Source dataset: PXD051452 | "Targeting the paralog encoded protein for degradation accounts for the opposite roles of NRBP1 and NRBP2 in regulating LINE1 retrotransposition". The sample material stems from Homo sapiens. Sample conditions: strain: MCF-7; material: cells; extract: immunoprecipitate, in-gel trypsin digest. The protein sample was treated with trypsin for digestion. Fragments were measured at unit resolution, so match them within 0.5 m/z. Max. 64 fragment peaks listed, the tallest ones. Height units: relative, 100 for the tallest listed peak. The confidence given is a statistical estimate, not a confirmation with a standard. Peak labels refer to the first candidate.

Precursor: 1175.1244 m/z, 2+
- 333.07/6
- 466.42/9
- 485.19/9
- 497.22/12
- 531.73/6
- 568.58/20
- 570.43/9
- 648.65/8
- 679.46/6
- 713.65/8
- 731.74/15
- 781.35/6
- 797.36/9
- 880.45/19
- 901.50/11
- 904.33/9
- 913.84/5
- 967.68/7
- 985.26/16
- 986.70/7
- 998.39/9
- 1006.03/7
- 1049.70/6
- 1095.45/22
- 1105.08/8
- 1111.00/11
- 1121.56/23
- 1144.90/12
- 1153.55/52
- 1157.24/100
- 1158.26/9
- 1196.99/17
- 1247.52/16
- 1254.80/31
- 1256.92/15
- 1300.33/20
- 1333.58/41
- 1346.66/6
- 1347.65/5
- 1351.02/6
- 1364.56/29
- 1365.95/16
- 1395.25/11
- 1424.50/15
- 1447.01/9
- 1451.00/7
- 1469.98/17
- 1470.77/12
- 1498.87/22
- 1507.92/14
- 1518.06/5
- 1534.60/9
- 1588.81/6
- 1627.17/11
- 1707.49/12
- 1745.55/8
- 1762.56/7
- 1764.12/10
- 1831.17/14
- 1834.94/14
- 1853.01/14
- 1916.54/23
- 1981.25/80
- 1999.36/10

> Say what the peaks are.
466.42 (b5), 497.22 (y5), 568.58 (y6 or y12-H2O²⁺), 679.46 (y7-NH3), 781.35 (b8), 797.36 (y8), 880.45 (b9), 967.68 (b10), 985.26 (y10), 1095.45 (b11), 1153.55 (y12), 1254.80 (y13), 1346.66 (b14-H2O), 1364.56 (b14 or y14-H2O), 1469.98 (y15), 1764.12 (b18-H2O), 1834.94 (b19-H2O), 1853.01 (b19), 1981.25 (b21)

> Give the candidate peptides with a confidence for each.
{"(+26.02)-LAAAISEVVSQTPASTTQAGAPPR": "good, 90%"}

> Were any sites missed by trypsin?
Missed cleavages: none.

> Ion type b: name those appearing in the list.
b5, b8, b9, b10, b11, b19 and b21.